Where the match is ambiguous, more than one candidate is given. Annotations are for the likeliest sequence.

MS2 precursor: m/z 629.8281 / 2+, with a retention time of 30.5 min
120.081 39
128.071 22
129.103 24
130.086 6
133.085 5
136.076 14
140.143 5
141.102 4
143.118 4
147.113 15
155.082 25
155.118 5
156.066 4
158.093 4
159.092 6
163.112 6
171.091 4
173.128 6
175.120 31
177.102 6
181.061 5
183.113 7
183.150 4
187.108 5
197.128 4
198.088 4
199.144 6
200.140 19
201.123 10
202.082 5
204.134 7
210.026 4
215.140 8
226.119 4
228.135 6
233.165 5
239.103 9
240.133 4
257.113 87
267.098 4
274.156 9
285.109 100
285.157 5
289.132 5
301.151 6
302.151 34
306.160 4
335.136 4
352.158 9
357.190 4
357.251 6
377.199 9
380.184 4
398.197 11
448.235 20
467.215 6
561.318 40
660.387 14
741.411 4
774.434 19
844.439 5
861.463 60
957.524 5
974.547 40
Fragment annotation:
175.120  y_1 +R
306.160  y_2 +M
377.199  y_3 +A
448.235  y_4 +A
561.318  y_5 +L
660.387  y_6 +V
774.434  y_7 +N
861.463  y_8 +S
974.547  y_9 +L
156.066  b_1 +[Delta:H(2)C(2)]-E
285.109  b_2 +E
398.197  b_3 +L
158.093  y_1-17
289.132  y_2-17
844.439  y_8-17
957.524  y_9-17
267.098  b_2-18
380.184  b_3-18
467.215  b_4-18
128.071  a_1
257.113  a_2
173.128  int. LS-28
183.113  int. LS-18
201.123  int. LS
202.082  int. SN
301.151  int. SNV
Putative peptide: [Delta:H(2)C(2)]-EELSNVLAAMR (confidence 85%)
Mods: an acetaldehyde adduct on the N-terminus | Theoretical neutral mass: 1257.6387 Da | Error: +2.3 ppm | Bond coverage: 10 of 10 | Species: Homo sapiens | Measured neutral mass: 1257.642 Da | Stretches of unproven order: none

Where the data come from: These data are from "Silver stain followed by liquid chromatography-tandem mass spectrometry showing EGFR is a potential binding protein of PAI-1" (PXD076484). Material from Homo sapiens was analysed. Recorded for this sample: strain: Panc-1; material: pancreatic ductal adenocarcinoma cells; treatment: pull-down with bait Flag-PAI-1; extract: anti-Flag immunoprecipitate. Protease used: trypsin. The fragmentation method was HCD, and the measurements were made on Q Exactive Plus.